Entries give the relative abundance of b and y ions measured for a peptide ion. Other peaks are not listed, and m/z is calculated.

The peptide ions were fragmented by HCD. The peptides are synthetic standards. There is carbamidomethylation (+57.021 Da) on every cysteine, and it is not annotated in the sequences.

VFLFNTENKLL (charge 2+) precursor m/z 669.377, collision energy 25
132.102	14 = y(1)
245.186	19 = y(2)
247.144	100 = b(2)
360.228	45 = b(3)
373.281	7 = y(3)
487.324	8 = y(4)
489.766	2 = y(8)++
507.297	8 = b(4)
546.308	12 = y(9)++
547.287	28 = b(9)++
603.830	18 = b(10)++
616.366	8 = y(5)
619.843	4 = y(10)++
621.340	8 = b(5)
717.414	15 = y(6)
831.457	41 = y(7)
851.430	6 = b(7)
965.473	8 = b(8)
978.525	60 = y(8)
1091.609	56 = y(9)
1093.568	38 = b(9)
1206.652	16 = b(10)
1238.678	8 = y(10)

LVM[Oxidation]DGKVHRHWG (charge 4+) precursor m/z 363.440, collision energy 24
213.160	6 = b(2)
262.119	5 = y(2)
307.172	2 = y(7)+++
326.179	32 = y(8)+++
346.672	5 = y(5)++
360.195	3 = b(3)
364.521	1 = y(9)+++
396.207	9 = y(6)++
397.213	4 = b(10)+++
399.178	1 = y(3)
413.533	32 = y(10)+++
446.556	100 = y(11)+++
460.254	4 = y(7)++
475.222	5 = b(4)
488.765	14 = y(8)++
546.278	42 = y(9)++
555.279	3 = y(4)
619.796	49 = y(10)++
692.338	6 = y(5)
791.406	3 = y(6)

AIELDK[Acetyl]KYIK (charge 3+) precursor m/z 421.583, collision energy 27
147.113	29 = y(1)
185.128	24 = b(2)
260.197	9 = y(2)
314.171	1 = b(3)
361.234	31 = y(5)++
418.747	15 = y(6)++
423.260	10 = y(3)
475.289	37 = y(7)++
539.811	100 = y(8)++
551.355	9 = y(4)
596.353	21 = y(9)++
721.461	12 = y(5)
836.488	28 = y(6)
949.572	8 = y(7)
1078.614	2 = y(8)

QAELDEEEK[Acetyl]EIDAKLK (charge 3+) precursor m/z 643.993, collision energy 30
147.113	14 = y(1)
200.103	8 = b(2)
260.197	14 = y(2)
287.682	1 = y(5)++
329.146	7 = b(3)
344.224	6 = y(6)++
388.292	9 = y(3)
459.329	20 = y(4)
493.798	16 = y(8)++
557.257	1 = b(5)
558.319	9 = y(9)++
574.356	39 = y(5)
622.840	13 = y(10)++
686.299	2 = b(6)
687.440	25 = y(6)
744.875	100 = y(12)++
801.417	51 = y(13)++
816.483	46 = y(7)
865.938	22 = y(14)++
901.457	9 = y(15)++
944.384	10 = b(8)
986.588	23 = y(8)
1115.631	12 = y(9)
1244.673	4 = y(10)

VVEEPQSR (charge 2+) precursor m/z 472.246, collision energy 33
175.119	13 = y(1)
199.144	1 = b(2)
244.135	14 = y(4)++
262.151	6 = y(2)
328.187	2 = b(3)
373.177	4 = y(6)++
390.210	4 = y(3)
487.262	100 = y(4)
616.305	32 = y(5)

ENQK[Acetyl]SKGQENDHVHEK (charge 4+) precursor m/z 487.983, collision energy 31
147.113	29 = y(1)
276.155	21 = y(2)
325.174	37 = y(5)++
382.688	10 = y(6)++
413.214	34 = y(3)
439.709	17 = y(7)++
440.881	17 = y(11)+++
469.892	57 = y(12)+++
504.231	22 = y(8)++
512.283	21 = y(4)
526.594	87 = y(13)+++
569.280	8 = y(14)+++
596.771	100 = y(10)++
601.607	15 = b(15)+++
607.294	22 = y(15)+++
649.342	22 = y(5)
660.818	9 = y(11)++
704.334	24 = y(12)++
764.369	7 = y(6)
1007.454	10 = y(8)

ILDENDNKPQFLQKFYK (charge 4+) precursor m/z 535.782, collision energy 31
147.113	23 = y(1)
227.175	23 = b(2)
310.176	10 = y(2)
342.202	5 = b(3)
400.225	7 = y(9)+++
413.745	3 = y(6)++
457.245	10 = y(3)
480.938	3 = y(11)+++
487.279	4 = y(7)++
551.308	4 = y(8)++
557.295	4 = y(13)+++
585.340	9 = y(4)
599.835	100 = y(9)++
638.651	25 = y(15)+++
676.346	20 = y(16)+++
700.315	3 = b(6)
713.398	19 = y(5)
720.904	17 = y(11)++
778.417	14 = y(12)++
826.482	12 = y(6)
835.438	27 = y(13)++
899.960	17 = y(14)++
957.473	25 = y(15)++
973.551	15 = y(7)
1101.609	4 = y(8)
1198.662	14 = y(9)

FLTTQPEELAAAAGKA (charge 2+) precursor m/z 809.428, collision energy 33
218.150	5 = y(2)
261.160	69 = b(2)
346.208	20 = y(4)
362.207	22 = b(3)
417.246	18 = y(5)
463.255	3 = b(4)
488.283	23 = y(6)
514.275	6 = y(11)++
559.320	18 = y(7)
591.314	5 = b(5)
672.404	10 = y(8)
801.446	8 = y(9)
930.489	7 = y(10)
1027.542	100 = y(11)
1155.600	6 = y(12)
1256.648	6 = y(13)
1357.696	12 = y(14)

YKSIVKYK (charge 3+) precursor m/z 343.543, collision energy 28
147.113	59 = y(1)
269.173	5 = y(4)++
292.166	51 = b(2)
310.176	100 = y(2)
325.715	6 = y(5)++
360.226	5 = b(6)++
369.231	35 = y(6)++
379.198	18 = b(3)
433.279	47 = y(7)++
438.271	70 = y(3)
492.282	18 = b(4)
537.340	92 = y(4)
591.350	14 = b(5)
650.424	17 = y(5)
719.445	13 = b(6)
737.456	55 = y(6)

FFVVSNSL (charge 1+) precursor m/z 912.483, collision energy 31
219.134	7 = y(2)
295.144	100 = b(2)
333.177	3 = y(3)
394.213	69 = b(3)
420.209	6 = y(4)
493.281	6 = b(4)
519.277	3 = y(5)
781.388	3 = b(7)

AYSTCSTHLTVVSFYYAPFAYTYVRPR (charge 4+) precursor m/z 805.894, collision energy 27
175.119	17 = y(1)
235.108	33 = b(2)
272.172	9 = y(2)
322.140	7 = b(3)
423.896	5 = y(10)+++
561.748	5 = b(10)++
635.341	75 = y(10)++
670.859	46 = y(11)++
704.332	4 = b(13)++
752.391	100 = y(12)++
817.427	4 = y(20)+++
833.922	92 = y(13)++
907.457	48 = y(14)++
933.464	29 = y(23)+++
950.973	96 = y(15)++
967.146	11 = y(24)+++
996.157	65 = y(25)+++
1000.507	36 = y(16)++
1021.441	7 = b(9)
1050.041	16 = y(17)++
1100.565	21 = y(18)++
1122.488	10 = b(10)
1157.107	5 = y(19)++
1221.557	15 = b(11)
1225.636	5 = y(20)++
1269.674	12 = y(10)
1320.625	12 = b(12)

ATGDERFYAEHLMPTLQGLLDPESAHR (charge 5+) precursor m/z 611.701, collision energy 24
173.092	16 = b(2)
175.119	5 = y(1)
235.627	2 = y(4)++
312.178	4 = y(2)
346.517	3 = y(9)+++
348.675	91 = y(6)++
383.215	4 = y(3)
406.188	36 = y(7)++
408.211	9 = y(11)+++
445.905	5 = y(12)+++
462.730	37 = y(8)++
464.218	3 = b(12)+++
470.247	17 = y(4)
507.898	2 = b(13)+++
511.939	6 = y(14)+++
519.272	11 = y(9)++
547.783	81 = y(10)++
555.619	2 = y(15)+++
573.931	4 = b(15)+++
599.290	9 = y(5)
611.626	3 = b(16)+++
611.812	51 = y(11)++
630.284	2 = b(6)
639.281	10 = b(11)++
654.312	2 = b(17)+++
668.354	4 = y(12)++
673.319	8 = b(18)+++
695.823	24 = b(12)++
696.342	100 = y(6)
761.343	56 = b(13)++
767.405	11 = y(14)++
809.870	3 = b(14)++
811.369	36 = y(7)
832.925	3 = y(15)++
860.393	65 = b(15)++
862.416	2 = b(23)+++
916.935	29 = b(16)++
924.453	19 = y(8)
980.965	9 = b(17)++
1009.475	15 = b(18)++
1037.537	2 = y(9)
1066.017	3 = b(19)++
1094.559	4 = y(10)
1140.496	2 = b(10)
1390.639	1 = b(12)
1521.679	3 = b(13)

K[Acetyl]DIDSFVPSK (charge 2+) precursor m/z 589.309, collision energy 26
147.113	5 = y(1)
234.145	4 = y(2)
286.140	29 = b(2)
331.198	100 = y(3)
399.224	13 = b(3)
430.266	6 = y(4)
514.251	9 = b(4)
577.334	4 = y(5)
601.283	4 = b(5)
664.366	11 = y(6)
748.351	8 = b(6)
779.393	23 = y(7)
847.420	18 = b(7)
892.477	26 = y(8)
1007.504	13 = y(9)

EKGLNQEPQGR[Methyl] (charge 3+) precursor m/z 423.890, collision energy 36
189.135	8 = y(1)
236.137	15 = y(4)++
246.156	11 = y(2)
258.145	2 = b(2)
315.166	2 = b(3)
374.215	17 = y(3)
428.250	3 = b(4)
471.267	100 = y(4)
542.293	2 = b(5)
600.310	4 = y(5)
670.352	2 = b(6)